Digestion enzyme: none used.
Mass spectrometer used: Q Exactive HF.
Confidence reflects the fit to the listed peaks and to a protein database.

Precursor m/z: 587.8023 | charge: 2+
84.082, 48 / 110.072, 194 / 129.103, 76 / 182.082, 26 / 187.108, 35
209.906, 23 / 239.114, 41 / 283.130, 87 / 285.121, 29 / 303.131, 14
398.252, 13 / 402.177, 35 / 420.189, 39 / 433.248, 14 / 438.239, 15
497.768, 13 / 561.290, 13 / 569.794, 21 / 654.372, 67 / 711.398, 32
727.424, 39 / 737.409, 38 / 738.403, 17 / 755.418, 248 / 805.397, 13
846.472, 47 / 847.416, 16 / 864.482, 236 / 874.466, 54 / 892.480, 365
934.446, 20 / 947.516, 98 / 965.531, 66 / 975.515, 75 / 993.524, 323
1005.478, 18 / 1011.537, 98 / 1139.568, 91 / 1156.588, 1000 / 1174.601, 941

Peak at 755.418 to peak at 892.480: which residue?
For a gap of 137.062, the match is histidine (H), with residue mass 137.059.

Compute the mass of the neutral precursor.
A neutral mass of 1173.590 Da follows from (m/z − 1.00728) × 2.

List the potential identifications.
RIQQQTHTY, very high

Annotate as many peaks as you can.
182.082 is y1 | 283.130 is y2 | 420.189 is y3 | 398.252 is b3 | 654.372 is b5 | 755.418 is b6 | 892.480 is b7 | 993.524 is b8 | 402.177 is y3-18 | 737.409 is b6-18 | 874.466 is b7-18 | 975.515 is b8-18 | 727.424 is a6 | 864.482 is a7 | 965.531 is a8 | 1174.601 is parent | 110.072 is H immonium

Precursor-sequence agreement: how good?
The theoretical m/z is 587.8018, which gives an error of +0.8 ppm.

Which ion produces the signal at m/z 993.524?
The signal at m/z 993.524 is annotated b8: the first 8 residues (RIQQQTHT), charge 1+.